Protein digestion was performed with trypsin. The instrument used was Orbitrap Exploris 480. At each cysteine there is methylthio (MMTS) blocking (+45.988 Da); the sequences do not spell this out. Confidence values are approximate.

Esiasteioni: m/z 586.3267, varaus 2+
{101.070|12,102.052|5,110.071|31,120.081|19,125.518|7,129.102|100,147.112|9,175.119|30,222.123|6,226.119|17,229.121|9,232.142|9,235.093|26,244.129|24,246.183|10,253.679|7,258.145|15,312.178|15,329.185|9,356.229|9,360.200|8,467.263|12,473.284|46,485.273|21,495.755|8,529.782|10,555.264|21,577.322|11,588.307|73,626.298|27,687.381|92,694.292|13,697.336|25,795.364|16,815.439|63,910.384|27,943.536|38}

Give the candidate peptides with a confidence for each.
LDKQVN[Deamidated]LQGR
Probability correct: 99%

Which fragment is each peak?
[(687.381, "y6"), (588.307, "y5"), (815.439, "y7"), (473.284, "y4"), (943.536, "y8"), (175.119, "y1"), (244.129, "internal DK"), (485.273, "b4"), (101.070, "imm(Q)"), (467.263, "b4-18"), (577.322, "prec-18(2+)"), (529.782, "y9(2+)"), (232.142, "y2"), (229.121, "b2"), (356.229, "internal KQV"), (360.200, "y3")]

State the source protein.
Guanylate cyclase (EOD39_8564, A0A662YZ26, Acipenser ruthenus), residues 2647 to 2656; the same sequence is also encoded elsewhere (other genes: 1).